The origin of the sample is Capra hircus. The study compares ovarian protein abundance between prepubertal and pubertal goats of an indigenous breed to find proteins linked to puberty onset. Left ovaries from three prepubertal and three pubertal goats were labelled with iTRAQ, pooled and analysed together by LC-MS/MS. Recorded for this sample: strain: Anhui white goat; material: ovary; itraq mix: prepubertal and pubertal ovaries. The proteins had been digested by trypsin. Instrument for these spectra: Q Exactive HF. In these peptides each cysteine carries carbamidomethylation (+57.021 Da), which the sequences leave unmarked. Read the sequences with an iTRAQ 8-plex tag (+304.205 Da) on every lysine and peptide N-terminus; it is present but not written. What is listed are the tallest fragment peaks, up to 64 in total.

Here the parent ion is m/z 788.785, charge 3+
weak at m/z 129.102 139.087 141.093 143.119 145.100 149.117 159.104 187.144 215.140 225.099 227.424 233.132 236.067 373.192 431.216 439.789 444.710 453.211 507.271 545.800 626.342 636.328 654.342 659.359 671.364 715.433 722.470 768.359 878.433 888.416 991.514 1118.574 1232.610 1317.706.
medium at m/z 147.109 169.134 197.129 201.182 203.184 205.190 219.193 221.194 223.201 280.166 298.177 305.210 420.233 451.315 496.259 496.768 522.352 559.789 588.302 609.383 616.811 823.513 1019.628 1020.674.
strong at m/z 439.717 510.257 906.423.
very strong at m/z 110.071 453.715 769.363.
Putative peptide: DSFDHLVGGIPVTLSAK (very high)
PTMs: only the fixed ones
Molecular formula: C93[13C]14H174N26[15N]2O31
Calculated mass: 2363.3310 Da
Intensity explained: 74%
Observed mass: 2363.333 Da
Ion assignments:
  451.32 y1+
  522.35 y2+
  609.38 y3+
  722.47 y4+
  823.51 y5+
  1019.63 y7+
  420.23 b1+
  507.27 b2+
  654.34 b3+
  769.36 b4+
  906.42 b5+
  453.72 b5++
  510.26 b6++
  1118.57 b7+
  559.79 b7++
  588.30 b8++
  1232.61 b9+
  616.81 b9++
  636.33 b3-H2O+
  888.42 b5-H2O+
  444.71 b5-H2O++
  626.34 a3+
  169.13 PV-CO internal
  197.13 PV internal
  280.17 PVT-H2O internal
  298.18 PVT internal
  110.07 H immonium
  305.21 whole tag